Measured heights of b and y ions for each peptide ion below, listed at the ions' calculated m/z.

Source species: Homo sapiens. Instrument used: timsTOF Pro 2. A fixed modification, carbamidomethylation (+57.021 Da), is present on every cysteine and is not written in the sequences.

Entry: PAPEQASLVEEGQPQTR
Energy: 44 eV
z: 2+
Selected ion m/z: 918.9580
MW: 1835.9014
395.193|796(b4+) 404.225|546(y3+) 501.278|474(y4+) 594.288|1000(b6+) 686.358|421(y6+) 815.401|520(y7+) 893.473|454(b9+) 944.443|408(y8+) 1022.515|335(b10+) 1043.512|684(y9+)
1156.596|434(y10+) 1442.723|671(y13+)
//

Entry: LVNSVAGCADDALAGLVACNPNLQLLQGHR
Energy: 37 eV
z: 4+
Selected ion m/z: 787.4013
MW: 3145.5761
312.178|292(y2+) 369.199|131(y3+) 414.235|1000(b4+) 497.258|429(y4+) 513.303|383(b5+) 584.340|258(b6+) 588.336|467(y10++) 610.342|352(y5+) 641.362|460(b7+) 645.357|299(y11++)
723.426|537(y6+) 725.373|587(y12++) 760.891|258(y13++) 801.392|453(b8+) 810.425|369(y14++) 851.485|339(y7+) 866.967|238(y15++) 895.478|550(y16++) 930.997|456(y17++) 964.569|275(y8+)
987.539|406(y18++) 1078.612|638(y9+) 1102.483|309(b11+) 1138.084|319(y21++) 1173.521|765(b12+) 1173.603|369(y22++) 1175.664|245(y10+) 1289.707|138(y11+) 1414.663|399(b15+) 1449.738|225(y12+)
1520.775|104(y13+) 1619.844|309(y14+)
//

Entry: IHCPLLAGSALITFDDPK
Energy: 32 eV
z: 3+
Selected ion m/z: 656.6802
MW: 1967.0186
244.166|639(y2+) 359.193|441(y3+) 403.223|709(b7++) 474.219|319(y4+) 475.250|681(b9++) 508.234|451(b4+) 621.288|479(y5+) 621.318|427(b5+) 722.336|981(y6+) 734.402|427(b6+)
779.430|686(y15++) 805.439|408(b7+) 835.420|1000(y7+) 862.460|352(b8+) 948.504|338(y8+) 949.492|347(b9+) 1019.541|338(y9+) 1020.530|488(b10+) 1106.573|202(y10+) 1133.614|324(b11+)
1163.594|305(y11+)
//